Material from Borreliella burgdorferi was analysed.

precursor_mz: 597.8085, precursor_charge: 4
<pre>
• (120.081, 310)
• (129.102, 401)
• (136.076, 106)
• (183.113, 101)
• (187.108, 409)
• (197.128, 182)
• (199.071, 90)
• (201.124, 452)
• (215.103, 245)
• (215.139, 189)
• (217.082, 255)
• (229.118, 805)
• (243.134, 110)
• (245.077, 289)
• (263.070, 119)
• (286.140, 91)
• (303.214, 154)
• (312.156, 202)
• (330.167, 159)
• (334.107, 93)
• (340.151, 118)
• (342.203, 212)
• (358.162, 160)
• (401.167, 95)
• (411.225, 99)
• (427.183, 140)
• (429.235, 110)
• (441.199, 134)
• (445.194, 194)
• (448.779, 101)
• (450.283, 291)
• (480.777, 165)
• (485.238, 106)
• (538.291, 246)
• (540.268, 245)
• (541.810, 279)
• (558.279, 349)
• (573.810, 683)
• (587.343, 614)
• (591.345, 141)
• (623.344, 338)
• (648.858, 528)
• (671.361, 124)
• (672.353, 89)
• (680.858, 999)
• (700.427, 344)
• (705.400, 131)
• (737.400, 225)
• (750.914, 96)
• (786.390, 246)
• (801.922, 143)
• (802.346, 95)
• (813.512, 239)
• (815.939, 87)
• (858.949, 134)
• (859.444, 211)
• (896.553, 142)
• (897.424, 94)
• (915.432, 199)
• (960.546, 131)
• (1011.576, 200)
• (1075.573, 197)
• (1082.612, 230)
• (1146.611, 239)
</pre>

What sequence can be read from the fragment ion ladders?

The neutral mass of the precursor (m/z 597.8085, 4+) is 2387.205 Da.

y ladder, read from the C-terminal end, beginning with water plus a proton (19.018):
y2 303.214: +284.196 = perhaps K + R (order unknown)
y3 450.283: +147.069 = F
y4 587.343: +137.060 = H
y5 700.427: +113.084 = L/I
y6 813.512: +113.085 = L/I
y7 960.546: +147.034 = M(+15.99)
y8 1075.573: +115.027 = D
y9 1146.611: +71.038 = A
Subtract the last y ion from the whole peptide (MH+): 1241.60 = an open gap

b series, N-terminal residue first, counted from a proton (1.007):
b2 229.118: +228.111 = perhaps D + L/I, or E + V, or M + P (order unknown)
b3 342.203: +113.085 = L/I
b4 429.235: +87.032 = S
b5 558.279: +129.044 = E
b6 671.361: +113.082 = L/I
b7 786.390: +115.029 = D
b8 915.432: +129.042 = E

The complement of y 1146.611 lies 327.18 from b 915.432: an open gap

So far the sequence reads [228.111 Da]LSELDE[327.18 Da]ADM[+15.9949]LLHF[284.196 Da], with masses in place of the unread parts. Any L could be I.

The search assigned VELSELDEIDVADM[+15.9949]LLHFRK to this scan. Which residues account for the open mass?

VE accounts for the 228.111 gap (calc. 228.111).
IDV accounts for the 327.18 gap (calc. 327.179).
RK accounts for the 284.196 gap (calc. 284.196).
Total: 2387.204 Da calculated, 2387.205 Da from the precursor.

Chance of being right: 99%
Peak labels:
- imm(F), 120.081
- y1-H2O, 129.102
- internal DV-CO, 187.108
- internal SE-H2O, 199.071
- a2, 201.124
- internal DV, 215.103
- internal EL-CO, 215.139
- internal SE, 217.082
- b2, 229.118
- internal EL, 243.134
- internal DE, 245.077
- internal DM[+15.9949], 263.070
- internal DVA, 286.140
- y2, 303.214
- internal ELS-H2O, 312.156
- internal ELS, 330.167
- internal ADM[+15.9949], 334.107
- internal ELD-H2O, 340.151
- b3, 342.203
- internal ELD, 358.162
- internal DVAD, 401.167
- b4-H2O, 411.225
- b4, 429.235
- internal SELD, 445.194
- y7-CH4SO++, 448.779
- y3, 450.283
- y7++, 480.777
- y8++, 538.291
- b5-H2O, 540.268
- y9-CH4SO++, 541.810
- b5, 558.279
- y9++, 573.810
- y4, 587.343
- y10-CH4SO++, 591.345
- y10++, 623.344
- y11-CH4SO++, 648.858
- b6, 671.361
- b6 M+1, 672.353
- y11++, 680.858
- y5, 700.427
- y12-CH4SO++, 705.400
- y12++, 737.400
- b7, 786.390
- y13++, 801.922
- y6, 813.512
- y7-CH4SO, 896.553
- b8-H2O, 897.424
- b8, 915.432
- y7, 960.546
- y8-CH4SO, 1011.576
- y8, 1075.573
- y9-CH4SO, 1082.612
- y9, 1146.611